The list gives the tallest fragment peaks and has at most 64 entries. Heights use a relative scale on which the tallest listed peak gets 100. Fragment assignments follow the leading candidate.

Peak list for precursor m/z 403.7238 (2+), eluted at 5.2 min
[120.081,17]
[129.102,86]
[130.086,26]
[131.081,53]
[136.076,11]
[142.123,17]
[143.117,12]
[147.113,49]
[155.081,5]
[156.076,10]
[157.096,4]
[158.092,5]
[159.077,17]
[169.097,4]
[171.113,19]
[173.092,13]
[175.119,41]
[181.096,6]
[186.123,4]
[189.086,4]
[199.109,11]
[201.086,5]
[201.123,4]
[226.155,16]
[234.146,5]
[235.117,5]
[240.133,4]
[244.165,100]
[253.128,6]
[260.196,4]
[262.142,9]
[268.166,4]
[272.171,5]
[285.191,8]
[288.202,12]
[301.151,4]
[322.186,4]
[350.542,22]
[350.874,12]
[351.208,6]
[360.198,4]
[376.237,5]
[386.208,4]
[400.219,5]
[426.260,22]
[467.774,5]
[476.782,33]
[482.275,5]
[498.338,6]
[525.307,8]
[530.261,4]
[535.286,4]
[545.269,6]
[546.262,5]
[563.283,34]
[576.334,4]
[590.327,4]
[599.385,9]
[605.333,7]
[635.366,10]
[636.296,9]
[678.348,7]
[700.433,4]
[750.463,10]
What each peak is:
* 129.102 = y1-H2O
* 130.086 = y1-NH3
* 136.076 = Y immonium
* 147.113 = y1
* 169.097 = b2-NH3
* 186.123 = b2
* 226.155 = y2-H2O
* 244.165 = y2
* 268.166 = b3-NH3
* 285.191 = b3
* 535.286 = a5
* 545.269 = b5-H2O
* 546.262 = b5-NH3
* 563.283 = b5
* 678.348 = y6
Top hit: KGVYDPK (near certain)
Precursor mass error: -0.4 ppm
Matched intensity: 42%
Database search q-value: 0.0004
Measured neutral mass: 805.433 Da
Residues the ladder does not order: Y4-D5

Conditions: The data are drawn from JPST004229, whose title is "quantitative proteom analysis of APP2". Organism of origin: Arabidopsis thaliana. Proteolysis: trypsin. Recorded with HCD fragmentation (instrument: Orbitrap Exploris 480).